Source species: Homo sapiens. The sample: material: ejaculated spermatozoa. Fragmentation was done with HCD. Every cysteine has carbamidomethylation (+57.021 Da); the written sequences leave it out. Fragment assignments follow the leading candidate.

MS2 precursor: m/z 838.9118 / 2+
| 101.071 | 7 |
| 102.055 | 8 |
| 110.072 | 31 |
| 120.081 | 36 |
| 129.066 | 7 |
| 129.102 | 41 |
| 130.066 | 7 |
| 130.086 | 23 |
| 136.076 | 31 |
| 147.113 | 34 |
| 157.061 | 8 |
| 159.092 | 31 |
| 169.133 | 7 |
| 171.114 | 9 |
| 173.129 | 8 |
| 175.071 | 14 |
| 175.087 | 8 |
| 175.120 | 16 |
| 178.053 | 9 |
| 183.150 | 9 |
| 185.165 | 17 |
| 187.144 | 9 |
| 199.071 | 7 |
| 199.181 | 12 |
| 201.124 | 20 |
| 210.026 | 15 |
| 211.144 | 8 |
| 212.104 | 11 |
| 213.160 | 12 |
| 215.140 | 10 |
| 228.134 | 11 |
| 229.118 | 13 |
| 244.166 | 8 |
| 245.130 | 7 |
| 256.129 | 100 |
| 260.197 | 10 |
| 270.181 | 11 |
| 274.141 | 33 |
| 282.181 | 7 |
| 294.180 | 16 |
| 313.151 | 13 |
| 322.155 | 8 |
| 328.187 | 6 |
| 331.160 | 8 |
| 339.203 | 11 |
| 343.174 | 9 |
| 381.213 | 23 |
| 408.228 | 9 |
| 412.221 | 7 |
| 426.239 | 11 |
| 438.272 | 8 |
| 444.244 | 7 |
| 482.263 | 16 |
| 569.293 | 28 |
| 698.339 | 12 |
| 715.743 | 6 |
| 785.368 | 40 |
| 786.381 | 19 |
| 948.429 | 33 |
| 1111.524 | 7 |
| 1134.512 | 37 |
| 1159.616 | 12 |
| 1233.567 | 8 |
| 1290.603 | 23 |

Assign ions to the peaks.
147.113 (y(1) +K), 294.180 (y(2) +F), 381.213 (y(3) +S), 482.263 (y(4) +T), 569.293 (y(5) +S), 698.339 (y(6) +E), 785.368 (y(7) +S), 948.429 (y(8) +Y), 1134.512 (y(9) +W), 1233.567 (y(10) +V), 1290.603 (y(11) +G), 175.071 (b(2) +SS), 274.141 (b(3) +V), 444.244 (b(5) +IG), 129.102 (y(1)-H2O), 130.086 (y(1)-NH3), 786.381 (y(14)-H2O(2+)), 157.061 (b(2)-H2O), 256.129 (b(3)-H2O), 426.239 (b(5)-H2O), 171.114 (IG internal), 185.165 (VI-CO internal), 213.160 (VI internal), 270.181 (VIG internal), 343.174 (GVW internal), 102.055 (imm(E)), 120.081 (imm(F)), 136.076 (imm(Y)), 159.092 (imm(W))

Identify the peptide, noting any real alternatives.
SSVIGVWYSESTSFK
ID confidence: very strong